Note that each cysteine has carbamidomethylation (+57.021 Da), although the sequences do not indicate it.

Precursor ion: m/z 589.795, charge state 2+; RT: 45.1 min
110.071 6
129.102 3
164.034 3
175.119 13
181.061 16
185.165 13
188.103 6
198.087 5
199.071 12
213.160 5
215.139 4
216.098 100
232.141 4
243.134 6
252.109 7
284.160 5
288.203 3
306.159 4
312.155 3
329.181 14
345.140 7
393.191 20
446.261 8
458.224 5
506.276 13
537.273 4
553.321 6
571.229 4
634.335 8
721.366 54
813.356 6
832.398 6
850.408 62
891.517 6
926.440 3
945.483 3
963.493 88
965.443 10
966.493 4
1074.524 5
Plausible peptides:
#1 SQLESQISMR - 0.99
Molecular formula: C47H83N15O18S
Bonds covered: 8 of 9
Protein: Polyadenylate-binding protein (A0A0F7SJR2)
Location: 390-399
Taxon: Phaffia rhodozyma
Precursor neutral mass: 1177.575 Da
Fragment ions: y1 = 175.12, y2 = 306.16, y3 = 393.19, y4 = 506.28, y5 = 634.34, y6 = 721.37, y7 = 850.41, y8 = 963.49, b2 = 216.10, b3 = 329.18, b4 = 458.22, y7-H2O = 832.40, y8-H2O = 945.48, y9-NH3 = 1074.52, y9-H2O^2+ = 537.27, b2-H2O = 198.09, b2-NH3 = 199.07, b3-NH3 = 312.16, a2 = 188.10, int(LE-CO) = 215.14, int(LE) = 243.13, int(ESQ) = 345.14

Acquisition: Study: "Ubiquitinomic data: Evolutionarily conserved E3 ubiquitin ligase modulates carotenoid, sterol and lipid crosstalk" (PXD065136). organism=Phaffia rhodozyma. The sample: strain: CBS 6938; material: cells; time: 12 h culture; extract: K-ε-GG ubiquitin remnant peptide enrichment. Protease for the digest: trypsin. Recorded with HCD fragmentation (instrument: Q Exactive HF-X).